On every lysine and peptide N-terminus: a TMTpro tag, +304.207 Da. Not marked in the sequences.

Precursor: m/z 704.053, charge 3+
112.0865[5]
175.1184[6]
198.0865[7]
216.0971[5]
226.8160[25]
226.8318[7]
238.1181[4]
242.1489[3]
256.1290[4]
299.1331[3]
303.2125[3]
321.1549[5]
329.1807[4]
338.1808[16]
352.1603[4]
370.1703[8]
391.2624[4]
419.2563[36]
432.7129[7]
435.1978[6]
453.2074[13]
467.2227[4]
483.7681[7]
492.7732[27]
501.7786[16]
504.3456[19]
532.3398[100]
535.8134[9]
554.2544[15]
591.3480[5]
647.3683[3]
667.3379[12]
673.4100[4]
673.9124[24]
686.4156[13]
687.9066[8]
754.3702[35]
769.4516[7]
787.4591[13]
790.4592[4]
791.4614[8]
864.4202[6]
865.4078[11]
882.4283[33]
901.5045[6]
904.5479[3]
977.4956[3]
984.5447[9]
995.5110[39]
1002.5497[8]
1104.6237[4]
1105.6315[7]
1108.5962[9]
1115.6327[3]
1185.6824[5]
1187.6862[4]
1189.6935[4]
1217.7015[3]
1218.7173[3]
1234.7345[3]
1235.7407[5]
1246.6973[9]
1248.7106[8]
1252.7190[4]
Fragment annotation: 175.1184 (y1); 338.1808 (y2); 467.2227 (y3); 554.2544 (y4); 667.3379 (y5); 754.3702 (y6); 882.4283 (y7); 995.5110 (y8); 1108.5962 (y9); 419.2563 (b1); 532.3398 (b2); 686.4156 (b4); 787.4591 (b5); 901.5045 (b6); 1002.5497 (b7); 1115.6327 (b8); 321.1549 (y2-NH3); 864.4202 (y7-H2O); 865.4078 (y7-NH3); 432.7129 (y7-H2O^2); 977.4956 (y8-H2O); 769.4516 (b5-H2O); 984.5447 (b7-H2O); 391.2624 (a1); 504.3456 (a2); 198.0865 (int TN-H2O); 216.0971 (int TN); 238.1181 (int PGT-H2O); 242.1489 (int LQ); 256.1290 (int PGT); 329.1807 (int NTL); 370.1703 (int PGTN); 112.0865 (R-NH3 immonium)
Sequence: NIPGTNTLLQSLSEYR [secure, 99%]
Formula: C86[13C]7H153N23[15N]2O30; Theoretical neutral mass: 2109.1391 Da; Cleavages seen: 14 of 15; Taxon: Bdellovibrio bacteriovorus; Order taken from the database: P3-G4

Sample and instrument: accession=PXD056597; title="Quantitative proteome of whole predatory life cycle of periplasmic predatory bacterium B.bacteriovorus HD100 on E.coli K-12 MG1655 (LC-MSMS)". This sample is of Bdellovibrio bacteriovorus HD100 origin. Sample conditions: strain: HD100 and K-12 MG1655; material: cell pellet; genotype: wild type; medium: Ca/HEPES buffer. Proteolysis: trypsin. Run on Orbitrap Fusion Lumos.